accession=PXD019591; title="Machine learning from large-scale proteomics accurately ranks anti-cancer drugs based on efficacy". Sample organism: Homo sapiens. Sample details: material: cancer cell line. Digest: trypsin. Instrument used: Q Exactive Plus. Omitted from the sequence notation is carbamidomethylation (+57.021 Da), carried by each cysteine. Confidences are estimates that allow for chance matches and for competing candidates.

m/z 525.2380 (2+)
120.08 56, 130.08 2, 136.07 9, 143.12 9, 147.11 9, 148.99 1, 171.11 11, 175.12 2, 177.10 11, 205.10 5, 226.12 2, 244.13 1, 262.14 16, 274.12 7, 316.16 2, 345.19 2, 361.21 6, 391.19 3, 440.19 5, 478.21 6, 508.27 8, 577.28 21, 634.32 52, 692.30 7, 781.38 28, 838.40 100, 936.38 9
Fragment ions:
147.11 → y1 +K
262.14 → y2 +D
361.21 → y3 +V
508.27 → y4 +F
440.19 → y7++ +FGS(+79.97)
936.38 → y8 +G
171.11 → b2 +IG
130.08 → y1-NH3
244.13 → y2-H2O
634.32 → y6-H3PO4
781.38 → y7-H3PO4
391.19 → y7-H3PO4++
838.40 → y8-H3PO4
143.12 → a2
177.10 → int. GF-CO
205.10 → int. GF
120.08 → imm F
Top hit: IGFGS(+79.97)FVDK
Reliability: 95%
Modifications: phosphorylation on S5; Molecular formula: C46H69N10O16P; Precursor error: -1.5 ppm; Explained intensity: 85%; Cleavages seen: 6 of 8; Observed mass: 1048.461 Da